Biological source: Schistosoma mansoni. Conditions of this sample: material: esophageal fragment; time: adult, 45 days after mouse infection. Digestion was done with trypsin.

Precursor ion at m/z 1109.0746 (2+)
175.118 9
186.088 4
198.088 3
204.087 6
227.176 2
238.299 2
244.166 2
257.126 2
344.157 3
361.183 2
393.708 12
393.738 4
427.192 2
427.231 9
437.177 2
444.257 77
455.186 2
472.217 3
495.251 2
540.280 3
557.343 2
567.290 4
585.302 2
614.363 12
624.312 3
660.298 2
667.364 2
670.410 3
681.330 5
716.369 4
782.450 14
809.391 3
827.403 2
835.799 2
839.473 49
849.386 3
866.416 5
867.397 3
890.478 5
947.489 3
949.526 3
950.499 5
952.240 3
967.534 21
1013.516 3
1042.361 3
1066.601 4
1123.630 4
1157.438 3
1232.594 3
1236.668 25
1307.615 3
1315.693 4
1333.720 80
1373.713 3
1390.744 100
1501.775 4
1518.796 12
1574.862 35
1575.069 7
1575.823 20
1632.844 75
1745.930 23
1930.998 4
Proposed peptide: AGSAGQLGGQGPP[Oxidation]GVQGPAGIP[Oxidation]GVR
Assignment confidence: 0.75
Competing matches: nothing close
Annotated peaks:
175.118 9 y1
186.088 4 internal-GQ
198.088 3 b3-H2O
204.087 6 unknown
227.176 2 unknown
238.299 2 unknown
244.166 2 unknown
257.126 2 internal-AGQ
344.157 3 b5
361.183 2 unknown
393.708 12 unknown
393.738 4 unknown
427.192 2 unknown
427.231 9 y4-NH3
437.177 2 unknown
444.257 77 y4
455.186 2 b6-NH3
472.217 3 b6
495.251 2 unknown
540.280 3 unknown
557.343 2 y5
567.290 4 b7-H2O
585.302 2 b7
614.363 12 y6
624.312 3 b8-H2O
660.298 2 unknown
667.364 2 y14++
670.410 3 unknown
681.330 5 b9-H2O
716.369 4 unknown
782.450 14 y8
809.391 3 b10-H2O
827.403 2 b10
835.799 2 unknown
839.473 49 y9
849.386 3 unknown
866.416 5 b11-H2O
867.397 3 b11-NH3
890.478 5 unknown
947.489 3 unknown
949.526 3 unknown
950.499 5 y10-NH3
952.240 3 unknown
967.534 21 y10
1013.516 3 unknown
1042.361 3 unknown
1066.601 4 y11
1123.630 4 y12
1157.438 3 unknown
1232.594 3 b15-H2O
1236.668 25 y13
1307.615 3 unknown
1315.693 4 unknown
1333.720 80 y14
1373.713 3 y15-NH3
1390.744 100 y15
1501.775 4 y16-NH3
1518.796 12 y16
1574.862 35 unknown
1575.069 7 unknown
1575.823 20 y17
1632.844 75 y18
1745.930 23 y19
1930.998 4 y21